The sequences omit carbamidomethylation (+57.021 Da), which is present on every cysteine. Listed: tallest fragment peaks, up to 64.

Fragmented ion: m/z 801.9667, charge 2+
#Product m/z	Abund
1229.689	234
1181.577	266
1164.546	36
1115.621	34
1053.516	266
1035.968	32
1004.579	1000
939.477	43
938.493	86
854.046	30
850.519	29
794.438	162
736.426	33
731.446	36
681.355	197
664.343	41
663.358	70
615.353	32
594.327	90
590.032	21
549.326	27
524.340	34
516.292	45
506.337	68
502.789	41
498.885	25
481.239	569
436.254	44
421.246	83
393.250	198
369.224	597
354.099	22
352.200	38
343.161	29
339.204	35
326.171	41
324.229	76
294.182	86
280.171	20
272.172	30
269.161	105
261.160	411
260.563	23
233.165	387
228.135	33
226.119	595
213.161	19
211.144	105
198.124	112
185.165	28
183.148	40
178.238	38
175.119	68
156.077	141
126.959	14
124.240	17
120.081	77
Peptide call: LFLPQPILSLPDLH
Estimated probability: 99%
Lower-ranked matches: n/a
Mods: none
Elemental formula: C78H123N17O19
Monoisotopic mass: 1601.9181 Da
Bond coverage: 9 of 13
Peptide ends: one end was not made by the enzyme
Assignments: 120.081 is imm F, 156.077 is y1, 183.148 is int LP-CO, 198.124 is int PQ-CO, 211.144 is int LP, 226.119 is int PQ, 233.165 is a2, 261.160 is b2, 269.161 is y2, 324.229 is int PIL, 326.171 is int LPD, 339.204 is int LPQ, 436.254 is int LPQP, 481.239 is y4, 502.789 is y9++, 524.340 is int PILSL, 594.327 is y5, 615.353 is y11++, 681.355 is y6, 736.426 is y13-H2O++, 794.438 is y7, 1004.579 is y9, 1115.621 is y10-NH3, 1229.689 is y11

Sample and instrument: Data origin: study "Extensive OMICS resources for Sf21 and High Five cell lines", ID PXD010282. Species in the dataset: Spodoptera frugiperda and Trichoplusia ni. Conditions of this sample: strain: High Five; material: cells; extract: tryptic peptides, high pH reversed-phase prefractionated; method: MaxQuant Andromeda peak list, HCD FTMS. Peptides were produced with trypsin as the protease. Fragment peaks have been charge-reduced to 1+ wherever their charge could be determined.